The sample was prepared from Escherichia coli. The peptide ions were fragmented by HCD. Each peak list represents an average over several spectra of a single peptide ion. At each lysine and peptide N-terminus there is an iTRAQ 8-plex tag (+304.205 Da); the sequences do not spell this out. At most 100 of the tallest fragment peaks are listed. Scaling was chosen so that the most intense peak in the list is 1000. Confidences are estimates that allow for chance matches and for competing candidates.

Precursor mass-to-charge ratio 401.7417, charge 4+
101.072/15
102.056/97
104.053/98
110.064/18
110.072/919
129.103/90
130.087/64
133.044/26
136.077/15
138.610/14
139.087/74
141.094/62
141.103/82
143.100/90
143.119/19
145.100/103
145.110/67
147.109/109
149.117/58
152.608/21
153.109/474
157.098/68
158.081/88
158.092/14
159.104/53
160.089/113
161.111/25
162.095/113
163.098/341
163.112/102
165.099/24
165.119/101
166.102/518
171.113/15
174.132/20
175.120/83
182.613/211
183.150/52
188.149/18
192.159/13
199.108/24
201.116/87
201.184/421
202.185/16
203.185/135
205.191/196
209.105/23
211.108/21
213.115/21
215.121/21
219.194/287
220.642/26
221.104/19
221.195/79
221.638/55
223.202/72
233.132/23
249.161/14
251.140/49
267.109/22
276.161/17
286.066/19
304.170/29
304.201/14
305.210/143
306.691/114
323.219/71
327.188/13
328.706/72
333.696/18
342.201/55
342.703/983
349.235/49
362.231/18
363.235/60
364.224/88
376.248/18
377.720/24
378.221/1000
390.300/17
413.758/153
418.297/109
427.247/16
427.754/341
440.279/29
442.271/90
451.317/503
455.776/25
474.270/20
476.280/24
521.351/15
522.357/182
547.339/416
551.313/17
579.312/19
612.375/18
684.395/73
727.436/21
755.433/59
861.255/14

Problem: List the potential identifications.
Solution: LEHAVPMAK
How sure: 99%

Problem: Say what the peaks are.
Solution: 378.22 [b4++], 342.70 [b3++], 110.07 [Imm-H], 451.32 [y1+], 547.34 [b2+], 427.75 [b5++], 522.36 [y2+], 305.21 [intact tag], 418.30 [b1+], 104.05 [Imm-M], 102.06 [Imm-E], 684.40 [b3+], 755.43 [b4+], 476.28 [b6++], 209.11 [internal HA], 267.11 [internal EH], 727.44 [a4+], 143.12 [internal AV-CO], 333.70 [b3-H2O++], 390.30 [a1+], 171.11 [internal AV]

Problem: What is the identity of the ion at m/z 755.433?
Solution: At m/z 755.433: b4+, corresponding to the first 4 residues (LEHA), charge 1+.